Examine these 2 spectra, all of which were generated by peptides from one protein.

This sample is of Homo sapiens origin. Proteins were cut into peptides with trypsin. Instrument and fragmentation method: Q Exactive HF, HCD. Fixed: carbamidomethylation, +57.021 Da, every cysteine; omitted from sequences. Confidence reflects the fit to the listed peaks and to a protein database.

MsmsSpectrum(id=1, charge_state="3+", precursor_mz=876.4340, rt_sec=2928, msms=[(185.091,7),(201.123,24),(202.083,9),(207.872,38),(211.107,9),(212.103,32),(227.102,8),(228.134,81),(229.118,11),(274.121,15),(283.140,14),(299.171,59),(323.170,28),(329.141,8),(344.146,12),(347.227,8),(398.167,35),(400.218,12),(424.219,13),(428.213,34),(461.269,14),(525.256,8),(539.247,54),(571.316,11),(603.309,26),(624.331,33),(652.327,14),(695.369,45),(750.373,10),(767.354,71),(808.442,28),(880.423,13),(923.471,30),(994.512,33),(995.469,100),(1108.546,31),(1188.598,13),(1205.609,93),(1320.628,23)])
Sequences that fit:
1. VQAEPPQTDIDLDPNADLAYNSLK (confidence 99%)
Peak annotations: 347.227 y3, 461.269 y4, 624.331 y5, 695.369 y6, 808.442 y7, 923.471 y8, 994.512 y9, 1108.546 y10, 1205.609 y11, 603.309 y11 2+, 1320.628 y12, 228.134 b2, 299.171 b3, 428.213 b4, 525.256 b5, 750.373 b7, 1188.598 y11-NH3, 880.423 y16-NH3 2+, 211.107 b2-NH3, 400.218 a4, 201.123 internal-SL, 202.083 internal-NS, 212.103 internal-PN, 227.102 internal-EP, 229.118 internal-DI, 283.140 internal-PNA, 323.170 internal-PPQ, 329.141 internal-QAE, 344.146 internal-DID, 398.167 internal-DPNA, 424.219 internal-PPQT, 652.327 internal-PPQTDI

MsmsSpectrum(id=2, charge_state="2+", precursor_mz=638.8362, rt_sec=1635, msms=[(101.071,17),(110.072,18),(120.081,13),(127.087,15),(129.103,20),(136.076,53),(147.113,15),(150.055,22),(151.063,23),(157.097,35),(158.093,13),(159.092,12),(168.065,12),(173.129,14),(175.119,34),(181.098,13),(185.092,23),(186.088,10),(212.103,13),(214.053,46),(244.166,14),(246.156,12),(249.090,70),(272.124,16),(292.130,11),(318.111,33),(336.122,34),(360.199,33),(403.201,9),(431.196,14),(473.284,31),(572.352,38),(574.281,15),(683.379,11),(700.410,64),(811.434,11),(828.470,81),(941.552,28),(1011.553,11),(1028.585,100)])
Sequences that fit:
1. TM[Oxidation]SLQQVINAR (confidence 99%)
Peak annotations: 175.119 y1, 246.156 y2, 360.199 y3, 473.284 y4, 572.352 y5, 700.410 y6, 828.470 y7, 941.552 y8, 1028.585 y9, 249.090 b2, 336.122 b3, 158.093 y1-NH3, 683.379 y6-NH3, 811.434 y7-NH3, 1011.553 y9-NH3, 185.092 b2-CH4SO, 272.124 b3-CH4SO, 318.111 b3-H2O, 431.196 b4-H2O, 186.088 internal-NA, 101.071 immonium Q

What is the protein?
Unconventional myosin-Vb (MYO5B, Q9ULV0).